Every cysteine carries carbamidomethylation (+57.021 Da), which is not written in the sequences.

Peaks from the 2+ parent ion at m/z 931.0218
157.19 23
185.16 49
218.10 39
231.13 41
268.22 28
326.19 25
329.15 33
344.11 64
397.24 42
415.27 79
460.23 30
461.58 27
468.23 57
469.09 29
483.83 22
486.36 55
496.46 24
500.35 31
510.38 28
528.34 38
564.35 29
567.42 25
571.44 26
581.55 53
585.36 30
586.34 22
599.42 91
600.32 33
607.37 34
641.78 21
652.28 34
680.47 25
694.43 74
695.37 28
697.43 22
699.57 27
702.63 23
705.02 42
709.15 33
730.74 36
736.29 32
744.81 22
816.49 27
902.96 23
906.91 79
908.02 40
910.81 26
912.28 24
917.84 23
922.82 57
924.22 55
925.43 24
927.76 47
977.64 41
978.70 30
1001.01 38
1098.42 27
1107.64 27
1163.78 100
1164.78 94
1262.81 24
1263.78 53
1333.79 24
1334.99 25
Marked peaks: 218.10 = y2 +AK, 460.23 = y4 +LE, 607.37 = y5 +F, 694.43 = y6 +S, 977.64 = y9 +ALV, 1163.78 = y11 +GE, 1262.81 = y12 +V, 1333.79 = y13 +A, 185.16 = b2 +AI, 415.27 = b4 +TE, 528.34 = b5 +L, 599.42 = b6 +A, 268.22 = b3-18, 397.24 = b4-18, 510.38 = b5-18, 680.47 = b7-18, 157.19 = a2, 500.35 = a5, 571.44 = a6, 600.32 = b6 13C, 695.37 = y6 13C, 978.70 = y9 13C, 1334.99 = y13 13C
Candidate peptides:
  AITELAVGEALVSFLEAK (0.99)
Elemental formula: C85H141N19O27
Measured neutral mass: 1860.029 Da
Residues the ladder does not order: A1-I2, T3-E4, G8-E9, A10-V12, L15-E16, A17-K18

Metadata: The sample analysed here came from Methylorubrum extorquens PA1. The sample: strain: PA1; material: bacterial cells. Protease for the digest: trypsin. Spectra from Orbitrap Fusion, fragmentation method HCD. Fragments were measured at unit resolution, so match them within 0.5 m/z.